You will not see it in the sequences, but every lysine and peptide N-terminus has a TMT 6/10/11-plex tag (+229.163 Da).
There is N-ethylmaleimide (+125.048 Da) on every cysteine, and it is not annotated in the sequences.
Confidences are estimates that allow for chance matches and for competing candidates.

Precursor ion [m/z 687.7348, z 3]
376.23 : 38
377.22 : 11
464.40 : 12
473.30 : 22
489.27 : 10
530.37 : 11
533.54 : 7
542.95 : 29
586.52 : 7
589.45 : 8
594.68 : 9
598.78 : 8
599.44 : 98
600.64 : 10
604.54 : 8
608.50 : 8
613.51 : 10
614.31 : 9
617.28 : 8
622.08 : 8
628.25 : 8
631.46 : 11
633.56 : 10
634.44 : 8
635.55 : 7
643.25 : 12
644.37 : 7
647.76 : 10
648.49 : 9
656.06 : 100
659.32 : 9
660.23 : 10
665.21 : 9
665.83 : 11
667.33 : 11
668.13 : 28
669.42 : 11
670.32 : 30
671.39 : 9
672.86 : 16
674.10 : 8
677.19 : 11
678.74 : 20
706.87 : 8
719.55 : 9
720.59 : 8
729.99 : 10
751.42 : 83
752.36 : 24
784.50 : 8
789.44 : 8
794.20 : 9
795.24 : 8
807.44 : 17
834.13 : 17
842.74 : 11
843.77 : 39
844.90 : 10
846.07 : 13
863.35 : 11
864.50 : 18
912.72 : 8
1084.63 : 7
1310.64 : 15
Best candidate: EGFPEPVVILPFMK (confidence 0.90)
Modifications: only the fixed ones
Formula: C94[13C]8H159N17[15N]2O23S
Precursor mass error: +1.9 ppm
Explained intensity: 47%
Backbone bonds with an ion: 6 of 13
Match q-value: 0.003
Protein: Tyrosine-protein kinase receptor UFO (Axl, Q00993)
Organism: Mus musculus
What each peak is:
  376.23 y1 +K
  751.42 y4 +PFM
  864.50 y5 +L
  660.23 b4
  789.44 b5 +E
  1084.63 b8 +PVV
  542.95 b8^2
  599.44 b9^2 +I
  1310.64 b10 +L
  656.06 b10^2
  843.77 b13^2 +PFM
  489.27 y2-18 or y6^2
  377.22 y1+i
  752.36 y4+i

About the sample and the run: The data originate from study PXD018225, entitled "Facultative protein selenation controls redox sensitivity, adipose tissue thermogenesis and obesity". Sample source (organism): Mus musculus. Proteolytic enzyme: trypsin. Run on LTQ Orbitrap Velos, fragmented with CID. Fragment masses are of low resolution, good to about 0.5 m/z.